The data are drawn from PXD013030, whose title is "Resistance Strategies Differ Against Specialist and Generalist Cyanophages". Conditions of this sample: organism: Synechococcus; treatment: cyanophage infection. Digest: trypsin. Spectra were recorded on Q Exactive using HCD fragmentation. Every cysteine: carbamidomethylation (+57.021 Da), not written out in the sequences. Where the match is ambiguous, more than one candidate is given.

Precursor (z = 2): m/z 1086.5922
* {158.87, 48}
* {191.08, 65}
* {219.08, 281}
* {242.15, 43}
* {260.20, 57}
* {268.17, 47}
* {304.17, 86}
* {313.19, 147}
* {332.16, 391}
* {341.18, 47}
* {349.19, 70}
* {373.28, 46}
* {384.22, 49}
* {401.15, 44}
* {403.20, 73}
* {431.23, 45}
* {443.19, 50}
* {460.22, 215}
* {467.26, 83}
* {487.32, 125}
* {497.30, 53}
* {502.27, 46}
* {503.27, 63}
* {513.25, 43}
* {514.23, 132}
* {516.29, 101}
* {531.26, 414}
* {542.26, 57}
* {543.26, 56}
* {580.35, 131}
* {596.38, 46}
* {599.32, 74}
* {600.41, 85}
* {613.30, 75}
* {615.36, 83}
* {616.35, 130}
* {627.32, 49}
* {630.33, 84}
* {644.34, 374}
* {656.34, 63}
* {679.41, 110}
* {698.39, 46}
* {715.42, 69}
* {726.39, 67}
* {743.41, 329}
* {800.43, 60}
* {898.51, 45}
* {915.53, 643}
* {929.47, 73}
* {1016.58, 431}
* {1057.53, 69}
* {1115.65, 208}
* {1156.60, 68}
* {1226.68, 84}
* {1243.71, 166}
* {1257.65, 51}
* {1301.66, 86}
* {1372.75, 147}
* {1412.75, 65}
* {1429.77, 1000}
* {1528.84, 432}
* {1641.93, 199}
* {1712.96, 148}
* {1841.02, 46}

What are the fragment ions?
y13 at 1429.77, y8 at 915.53, y14 at 1528.84, y9 at 1016.58, b5 at 531.26, b3 at 332.16, b6 at 644.34, b7 at 743.41, b2 at 219.08, b4 at 460.22, y10 at 1115.65, y15 at 1641.93, y11 at 1243.71, y16 at 1712.96, y12 at 1372.75, internal ALQ at 313.19, b5-NH3 at 514.23, b6-CH4SO at 580.35, a6 at 616.35, y4 at 487.32, b7-CH4SO at 679.41, a3 at 304.17, y5 at 600.41, y11-NH3 at 1226.68, b5-CH4SO at 467.26, b9 at 929.47, a7 at 715.42, b10 at 1057.53, b11 at 1156.60, b7-NH3 at 726.39, a2 at 191.08, y13-NH3 at 1412.75, internal PSMLNL at 656.34, a5 at 503.27, b8 at 800.43, y2 at 260.20, internal PSMLN at 543.26, b12 at 1257.65, b4-NH3 at 443.19, internal ALQA at 384.22, b6-NH3 at 627.32, b3-CH4SO at 268.17, y17 at 1841.02, y3 at 373.28, y8-NH3 at 898.51, internal LQ at 242.15, b5-H2O at 513.25

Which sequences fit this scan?
M(ox)ALQALVGEQVTPSMLNLLK
Assignment confidence: near certain, 99%

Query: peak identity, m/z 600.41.
The peak at m/z 600.41 comes from y5, that is, the last 5 residues (LNLLK), charge 1+.

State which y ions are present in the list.
y2, y3, y4, y5, y8, y9, y10, y11, y12, y13, y14, y15, y16 and y17.